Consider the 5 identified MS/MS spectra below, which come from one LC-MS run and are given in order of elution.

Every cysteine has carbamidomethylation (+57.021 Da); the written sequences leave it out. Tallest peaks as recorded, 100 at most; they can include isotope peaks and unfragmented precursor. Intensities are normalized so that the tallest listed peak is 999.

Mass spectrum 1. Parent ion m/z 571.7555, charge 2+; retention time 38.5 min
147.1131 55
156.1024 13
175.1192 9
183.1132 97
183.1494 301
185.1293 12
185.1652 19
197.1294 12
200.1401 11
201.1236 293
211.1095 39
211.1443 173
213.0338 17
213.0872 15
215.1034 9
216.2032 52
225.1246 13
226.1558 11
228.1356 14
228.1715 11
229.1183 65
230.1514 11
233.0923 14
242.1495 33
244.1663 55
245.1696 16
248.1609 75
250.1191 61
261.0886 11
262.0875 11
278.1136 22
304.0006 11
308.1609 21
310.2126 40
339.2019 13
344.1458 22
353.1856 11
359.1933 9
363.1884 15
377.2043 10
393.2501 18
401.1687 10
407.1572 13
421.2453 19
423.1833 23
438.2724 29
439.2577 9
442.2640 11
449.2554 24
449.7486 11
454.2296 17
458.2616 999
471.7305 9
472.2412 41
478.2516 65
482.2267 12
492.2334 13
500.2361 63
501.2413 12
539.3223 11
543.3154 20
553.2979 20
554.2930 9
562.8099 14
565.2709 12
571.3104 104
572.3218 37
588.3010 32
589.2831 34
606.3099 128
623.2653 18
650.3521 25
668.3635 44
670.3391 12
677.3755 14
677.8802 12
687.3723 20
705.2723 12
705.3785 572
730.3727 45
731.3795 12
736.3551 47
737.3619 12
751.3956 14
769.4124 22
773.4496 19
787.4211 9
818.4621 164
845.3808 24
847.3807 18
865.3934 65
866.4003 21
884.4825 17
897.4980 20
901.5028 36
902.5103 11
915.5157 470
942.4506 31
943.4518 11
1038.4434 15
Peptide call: NYELMESEK 90%
Modified residues: none
Precursor error: +0.3 ppm
Bond coverage: 6 of 8
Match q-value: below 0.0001
Protein's organism: Bos taurus
Ion assignments: 865.3934 = y7, 250.1191 = a2, 147.1131 = y1, 736.3551 = y6, 278.1136 = b2, 866.4003 = y7 isotope, 623.2653 = y5, 847.3807 = y7-H2O, 363.1884 = y3, 492.2334 = y4, 407.1572 = b3, 737.3619 = y6 isotope, 261.0886 = b2-NH3

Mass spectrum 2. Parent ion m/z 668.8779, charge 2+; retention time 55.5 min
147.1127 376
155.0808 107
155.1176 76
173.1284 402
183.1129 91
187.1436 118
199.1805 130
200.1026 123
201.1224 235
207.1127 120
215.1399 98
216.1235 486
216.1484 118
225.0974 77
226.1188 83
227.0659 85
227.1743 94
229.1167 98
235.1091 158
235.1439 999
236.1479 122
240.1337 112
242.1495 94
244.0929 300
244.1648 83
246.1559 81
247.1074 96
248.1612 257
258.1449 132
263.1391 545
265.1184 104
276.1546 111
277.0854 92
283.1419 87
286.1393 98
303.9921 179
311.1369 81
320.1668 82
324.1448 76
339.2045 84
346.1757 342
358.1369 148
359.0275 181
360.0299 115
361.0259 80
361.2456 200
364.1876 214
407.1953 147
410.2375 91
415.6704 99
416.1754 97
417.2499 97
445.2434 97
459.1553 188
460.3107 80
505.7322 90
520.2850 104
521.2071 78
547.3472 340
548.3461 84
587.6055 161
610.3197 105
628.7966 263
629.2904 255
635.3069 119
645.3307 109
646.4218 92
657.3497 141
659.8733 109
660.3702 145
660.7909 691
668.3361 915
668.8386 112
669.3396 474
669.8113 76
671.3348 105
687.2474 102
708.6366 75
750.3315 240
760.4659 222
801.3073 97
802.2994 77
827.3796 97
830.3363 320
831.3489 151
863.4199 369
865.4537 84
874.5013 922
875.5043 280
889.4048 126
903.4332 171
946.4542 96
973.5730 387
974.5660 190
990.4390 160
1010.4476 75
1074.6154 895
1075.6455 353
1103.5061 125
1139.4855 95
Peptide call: VYTVNNVSVITK 99%
Modified residues: none
Precursor error: +1.1 ppm
Bond coverage: 10 of 11
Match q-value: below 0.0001
Protein's organism: Bos taurus
Ion assignments: 235.1439 = a2, 874.5013 = y8, 1074.6154 = y10, 263.1391 = b2, 973.5730 = y9, 147.1127 = y1, 346.1757 = b3-H2O, 547.3472 = y5, 875.5043 = y8 isotope, 248.1612 = y2, 760.4659 = y7, 364.1876 = b3, 361.2456 = y3, 660.3702 = precursor-NH3++, 236.1479 = a2 isotope, 659.8733 = precursor-H2O++, 445.2434 = b4-H2O, 646.4218 = y6, 548.3461 = y5 isotope, 460.3107 = y4
Probably mixed in: QAEM(+15.99)LDDLMEK (2+), giving 200.1026 = b2, 276.1546 = y2, 407.1953 = y3, 520.2850 = y4, 635.3069 = y5, 750.3315 = y6, 863.4199 = y7

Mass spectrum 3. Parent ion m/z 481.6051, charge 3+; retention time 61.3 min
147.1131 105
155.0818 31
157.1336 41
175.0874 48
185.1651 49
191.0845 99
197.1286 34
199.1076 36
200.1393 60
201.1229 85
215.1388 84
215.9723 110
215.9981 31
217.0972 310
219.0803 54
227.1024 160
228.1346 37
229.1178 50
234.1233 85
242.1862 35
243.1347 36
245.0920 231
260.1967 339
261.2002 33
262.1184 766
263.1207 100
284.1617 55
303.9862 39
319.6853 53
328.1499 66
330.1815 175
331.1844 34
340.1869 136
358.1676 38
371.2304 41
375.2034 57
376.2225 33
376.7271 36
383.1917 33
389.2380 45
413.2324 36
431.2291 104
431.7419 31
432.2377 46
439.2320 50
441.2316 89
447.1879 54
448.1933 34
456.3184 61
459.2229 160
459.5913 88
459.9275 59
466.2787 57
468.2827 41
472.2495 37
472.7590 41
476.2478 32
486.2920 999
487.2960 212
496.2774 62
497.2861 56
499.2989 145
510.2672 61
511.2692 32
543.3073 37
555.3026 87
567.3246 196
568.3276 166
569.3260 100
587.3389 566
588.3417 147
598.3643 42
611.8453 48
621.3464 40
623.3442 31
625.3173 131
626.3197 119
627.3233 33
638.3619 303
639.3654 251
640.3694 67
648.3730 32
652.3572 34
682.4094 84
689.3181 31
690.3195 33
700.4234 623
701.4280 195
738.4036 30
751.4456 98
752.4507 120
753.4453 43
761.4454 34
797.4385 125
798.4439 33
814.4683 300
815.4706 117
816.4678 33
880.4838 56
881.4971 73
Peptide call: LDKDPIYVGGLPR 90%
Modified residues: none
Precursor error: +0.4 ppm
Bond coverage: 5 of 12
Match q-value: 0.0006
Protein's organism: Bos taurus
Ion assignments: 486.2920 = y9++, 499.2989 = y5, 340.1869 = b3-NH3, 201.1229 = a2, 229.1178 = b2, 598.3643 = y6, 472.7590 = b8++, 472.2495 = b4, 761.4454 = y7
Probably mixed in: FNITPEIK (2+), giving 147.1131 = y1, 260.1967 = y2, 262.1184 = b2, 375.2034 = b3, 389.2380 = y3, 587.3389 = y5, 700.4234 = y6, 814.4683 = y7

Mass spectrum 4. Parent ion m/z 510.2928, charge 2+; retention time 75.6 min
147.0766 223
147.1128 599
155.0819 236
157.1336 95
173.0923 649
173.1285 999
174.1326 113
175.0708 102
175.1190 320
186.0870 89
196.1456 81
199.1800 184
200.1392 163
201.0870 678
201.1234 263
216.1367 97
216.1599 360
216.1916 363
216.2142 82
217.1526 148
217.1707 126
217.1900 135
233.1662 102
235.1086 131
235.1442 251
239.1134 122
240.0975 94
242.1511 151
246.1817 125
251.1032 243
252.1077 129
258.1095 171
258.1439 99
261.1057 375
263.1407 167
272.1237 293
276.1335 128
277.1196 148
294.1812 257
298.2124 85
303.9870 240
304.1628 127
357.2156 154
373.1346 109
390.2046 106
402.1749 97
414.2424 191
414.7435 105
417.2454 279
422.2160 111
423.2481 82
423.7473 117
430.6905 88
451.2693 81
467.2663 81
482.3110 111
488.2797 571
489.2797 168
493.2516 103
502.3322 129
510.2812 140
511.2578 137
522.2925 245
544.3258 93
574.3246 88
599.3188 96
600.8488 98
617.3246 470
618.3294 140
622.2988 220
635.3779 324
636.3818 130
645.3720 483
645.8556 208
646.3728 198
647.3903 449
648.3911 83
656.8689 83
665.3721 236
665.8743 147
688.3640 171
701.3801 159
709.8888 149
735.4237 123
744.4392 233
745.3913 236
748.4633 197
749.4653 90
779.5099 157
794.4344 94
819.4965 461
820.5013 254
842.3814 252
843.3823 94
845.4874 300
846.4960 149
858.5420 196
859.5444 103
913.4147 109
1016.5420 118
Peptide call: AEALLFEVK 99%
Modified residues: none
Precursor error: +1.1 ppm
Bond coverage: 6 of 8
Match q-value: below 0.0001
Protein's organism: Bos taurus
Ion assignments: 201.0870 = b2, 173.0923 = a2, 147.1128 = y1, 819.4965 = y7, 635.3779 = y5, 272.1237 = b3, 820.5013 = y7 isotope, 522.2925 = y4, 748.4633 = y6, 357.2156 = y3-H2O, 636.3818 = y5 isotope, 246.1817 = y2, 390.2046 = internal-LFE, 749.4653 = y6 isotope, 298.2124 = internal-ALL

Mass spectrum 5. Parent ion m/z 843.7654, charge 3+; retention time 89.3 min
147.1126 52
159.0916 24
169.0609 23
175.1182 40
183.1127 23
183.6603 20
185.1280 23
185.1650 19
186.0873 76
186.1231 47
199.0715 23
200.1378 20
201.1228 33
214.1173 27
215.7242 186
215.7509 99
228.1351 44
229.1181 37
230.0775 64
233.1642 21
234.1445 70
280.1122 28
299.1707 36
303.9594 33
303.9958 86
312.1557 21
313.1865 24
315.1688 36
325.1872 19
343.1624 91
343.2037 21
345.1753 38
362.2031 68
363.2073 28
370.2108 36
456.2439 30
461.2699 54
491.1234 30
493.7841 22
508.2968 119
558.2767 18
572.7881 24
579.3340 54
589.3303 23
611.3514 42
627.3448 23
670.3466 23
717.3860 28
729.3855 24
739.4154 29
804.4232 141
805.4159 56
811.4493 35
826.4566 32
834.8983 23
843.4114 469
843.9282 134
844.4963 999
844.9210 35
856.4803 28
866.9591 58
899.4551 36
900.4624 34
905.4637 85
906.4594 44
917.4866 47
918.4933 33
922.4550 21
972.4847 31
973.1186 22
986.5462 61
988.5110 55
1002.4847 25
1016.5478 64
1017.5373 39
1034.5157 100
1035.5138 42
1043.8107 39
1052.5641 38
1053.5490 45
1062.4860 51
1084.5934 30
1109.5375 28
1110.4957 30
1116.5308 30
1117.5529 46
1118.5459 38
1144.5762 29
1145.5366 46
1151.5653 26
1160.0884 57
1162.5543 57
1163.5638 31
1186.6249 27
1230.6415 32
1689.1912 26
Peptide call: GQLAQLQAELSEVQETSQQVQSK 99%
Modified residues: none
Precursor error: +1.0 ppm
Bond coverage: 16 of 22
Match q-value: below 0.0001
Protein's organism: Bos taurus
Ion assignments: 804.4232 = y7, 1034.5157 = y9, 905.4637 = y8, 186.0873 = b2, 234.1445 = y2, 362.2031 = y3, 1162.5543 = y10, 461.2699 = y4, 147.1126 = y1, 1145.5366 = y10-NH3, 906.4594 = y8 isotope, 1035.5138 = y9 isotope, 611.3514 = b6, 1052.5641 = b10, 345.1753 = y3-NH3, 299.1707 = b3, 370.2108 = b4, 315.1688 = internal-VQS, 1163.5638 = y10 isotope, 739.4154 = b7, 1144.5762 = y10-H2O, 717.3860 = y6, 363.2073 = y3 isotope, 572.7881 = y10-H2O++, 313.1865 = internal-QLA, 589.3303 = y5, 169.0609 = b2-NH3, 922.4550 = b9-NH3

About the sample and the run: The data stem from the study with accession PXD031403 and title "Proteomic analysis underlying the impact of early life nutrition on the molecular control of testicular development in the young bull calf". The sample analysed here came from Bos taurus. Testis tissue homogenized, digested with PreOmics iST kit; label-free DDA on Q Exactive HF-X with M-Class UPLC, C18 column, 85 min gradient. Recorded for this sample: material: testes parenchyma. Enzyme used for proteolysis: trypsin. Precursors were fragmented using HCD.